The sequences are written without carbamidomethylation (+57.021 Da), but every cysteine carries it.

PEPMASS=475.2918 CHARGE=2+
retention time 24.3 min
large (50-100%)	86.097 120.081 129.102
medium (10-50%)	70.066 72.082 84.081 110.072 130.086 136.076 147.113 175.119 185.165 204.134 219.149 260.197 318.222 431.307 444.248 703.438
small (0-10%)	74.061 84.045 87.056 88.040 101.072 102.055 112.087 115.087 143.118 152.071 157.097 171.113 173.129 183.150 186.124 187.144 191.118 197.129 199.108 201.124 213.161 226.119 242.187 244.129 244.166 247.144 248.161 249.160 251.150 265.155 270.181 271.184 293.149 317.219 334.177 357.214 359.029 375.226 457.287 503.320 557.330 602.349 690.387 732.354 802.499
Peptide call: FVSLKDIK
Certainty: 99%
Mods: none
Formula: C45H76N10O12
Calculated monoisotopic mass: 948.5644 Da
Bond coverage: 7 of 7
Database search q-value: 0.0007
Protein: Ribosome production factor 2 homolog (Rpf2, Q9JJ80)
Position in protein: 124-131
Protein's organism: Mus musculus
Neutral mass: 948.569 Da
Order not fixed by the main ion series: none
Peak assignments: y1 at 147.11 | y2 at 260.20 | y3 at 375.23 | y4 at 503.32 | y6 at 703.44 | y7 at 802.50 | b2 at 247.14 | b3 at 334.18 | b6 at 690.39 | y1-H2O at 129.10 | y1-NH3 at 130.09 | y2-H2O at 242.19 | y3-H2O at 357.21 | a2 at 219.15 | int. SL-CO at 173.13 | int. SL at 201.12 | int. KD at 244.13 | int. SLKD at 444.25 | immonium V at 72.08 | immonium K-NH3 at 84.08 | immonium L/I at 86.10 | immonium D at 88.04 | immonium F at 120.08

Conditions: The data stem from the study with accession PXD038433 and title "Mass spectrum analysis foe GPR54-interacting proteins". This one is from Mus musculus. Sample details: strain: RAW264.7; material: macrophage cell line whole-cell lysate; time: 20 minutes; extract: anti-Gpr54 immunoprecipitation, on-bead tryptic digest. For digestion, trypsin was used. Mass spectrometer: Q Exactive. Fragmentation method: HCD.